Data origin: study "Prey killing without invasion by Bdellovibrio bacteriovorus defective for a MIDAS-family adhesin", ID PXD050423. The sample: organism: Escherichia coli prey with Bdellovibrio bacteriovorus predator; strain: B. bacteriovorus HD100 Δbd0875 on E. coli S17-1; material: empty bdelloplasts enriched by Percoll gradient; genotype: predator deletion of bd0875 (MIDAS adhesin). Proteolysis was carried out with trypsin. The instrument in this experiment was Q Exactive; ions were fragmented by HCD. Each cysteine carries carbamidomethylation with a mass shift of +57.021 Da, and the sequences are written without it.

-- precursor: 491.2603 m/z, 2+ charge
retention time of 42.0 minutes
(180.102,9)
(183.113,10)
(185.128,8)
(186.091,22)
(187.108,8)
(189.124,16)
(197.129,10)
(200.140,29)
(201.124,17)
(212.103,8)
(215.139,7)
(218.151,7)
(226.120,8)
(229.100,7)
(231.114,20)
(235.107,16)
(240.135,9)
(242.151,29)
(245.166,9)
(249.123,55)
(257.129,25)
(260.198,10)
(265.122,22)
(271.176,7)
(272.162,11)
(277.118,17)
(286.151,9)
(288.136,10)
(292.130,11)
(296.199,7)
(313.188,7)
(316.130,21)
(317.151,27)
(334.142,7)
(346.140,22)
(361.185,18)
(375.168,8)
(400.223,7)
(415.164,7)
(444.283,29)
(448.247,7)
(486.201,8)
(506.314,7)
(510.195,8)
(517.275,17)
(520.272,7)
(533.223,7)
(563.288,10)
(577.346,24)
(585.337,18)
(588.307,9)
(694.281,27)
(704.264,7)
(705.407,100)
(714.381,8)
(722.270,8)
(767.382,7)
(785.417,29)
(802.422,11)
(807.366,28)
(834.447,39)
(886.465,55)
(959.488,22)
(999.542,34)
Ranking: {"FEGAAAFLR": 0.99}
PTMs: none | Molecular formula: C46H68N12O12 | Precursor error: -2.0 ppm | Cleavages seen: 5 of 8 | Precursor neutral mass: 980.506 Da
Assignments: y4 = 506.314; y5 = 577.346; y7 = 705.407; y8 = 834.447; b2 = 277.118; b3 = 334.142; y2-NH3 = 271.176; b3-H2O = 316.130; a2 = 249.123; int. AAAF = 361.185